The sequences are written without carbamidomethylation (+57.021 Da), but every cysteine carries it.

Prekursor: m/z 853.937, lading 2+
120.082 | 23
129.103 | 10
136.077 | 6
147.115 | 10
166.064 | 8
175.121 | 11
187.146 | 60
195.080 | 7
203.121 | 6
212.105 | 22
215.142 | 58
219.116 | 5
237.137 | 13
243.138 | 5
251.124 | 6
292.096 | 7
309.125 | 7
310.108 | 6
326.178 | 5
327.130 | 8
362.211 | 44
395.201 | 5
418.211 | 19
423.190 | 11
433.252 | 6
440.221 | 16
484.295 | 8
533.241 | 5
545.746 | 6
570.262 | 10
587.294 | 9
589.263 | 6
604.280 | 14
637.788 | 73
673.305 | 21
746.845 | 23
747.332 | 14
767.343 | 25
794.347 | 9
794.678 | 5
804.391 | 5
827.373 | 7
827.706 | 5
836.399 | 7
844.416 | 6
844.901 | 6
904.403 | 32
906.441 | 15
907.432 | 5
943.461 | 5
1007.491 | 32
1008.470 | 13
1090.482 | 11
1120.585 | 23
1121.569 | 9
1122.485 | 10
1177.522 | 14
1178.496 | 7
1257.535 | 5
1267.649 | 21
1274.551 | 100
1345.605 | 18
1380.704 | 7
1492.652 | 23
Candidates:
#1 NPDLFITGSYDHTVK (99%)
PTMs: none
Molecular formula: C77H115N19O25
Calculated monoisotopic mass: 1705.8312 Da
Bonds covered: 8 of 14
Taxon: Homo sapiens
Measured neutral mass: 1705.859 Da
Termini: one end was not made by the enzyme
Residues the ladder does not order: N1-P2, G8-D11, H12-V14
Labelled peaks:
120.082 | 23 [imm(F)]
129.103 | 10 [y1-H2O]
136.077 | 6 [imm(Y)]
147.115 | 10 [y1]
166.064 | 8 [none]
175.121 | 11 [none]
187.146 | 60 [none]
195.080 | 7 [b2-NH3]
203.121 | 6 [none]
212.105 | 22 [b2]
215.142 | 58 [none]
219.116 | 5 [none]
237.137 | 13 [none]
243.138 | 5 [none]
251.124 | 6 [none]
292.096 | 7 [none]
309.125 | 7 [b3-H2O]
310.108 | 6 [b3-NH3]
326.178 | 5 [none]
327.130 | 8 [b3]
362.211 | 44 [internal FIT]
395.201 | 5 [none]
418.211 | 19 [none]
423.190 | 11 [b4-NH3]
433.252 | 6 [none]
440.221 | 16 [b4]
484.295 | 8 [y4]
533.241 | 5 [none]
545.746 | 6 [none]
570.262 | 10 [b5-NH3]
587.294 | 9 [b5]
589.263 | 6 [none]
604.280 | 14 [none]
637.788 | 73 [none]
673.305 | 21 [none]
746.845 | 23 [none]
747.332 | 14 [none]
767.343 | 25 [none]
794.347 | 9 [none]
794.678 | 5 [none]
804.391 | 5 [none]
827.373 | 7 [none]
827.706 | 5 [none]
836.399 | 7 [none]
844.416 | 6 [none]
844.901 | 6 [none]
904.403 | 32 [none]
906.441 | 15 [y8]
907.432 | 5 [none]
943.461 | 5 [none]
1007.491 | 32 [y9]
1008.470 | 13 [none]
1090.482 | 11 [none]
1120.585 | 23 [y10]
1121.569 | 9 [none]
1122.485 | 10 [none]
1177.522 | 14 [none]
1178.496 | 7 [none]
1257.535 | 5 [none]
1267.649 | 21 [y11]
1274.551 | 100 [none]
1345.605 | 18 [none]
1380.704 | 7 [none]
1492.652 | 23 [none]

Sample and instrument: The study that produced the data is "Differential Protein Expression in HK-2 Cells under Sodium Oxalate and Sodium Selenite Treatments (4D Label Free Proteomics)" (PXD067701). The sample is from Homo sapiens. Sample conditions: strain: HK-2; material: cells; treatment: sodium oxalate. Cleaved with trypsin. For these measurements the instrument was Q Exactive and fragmentation was done by HCD.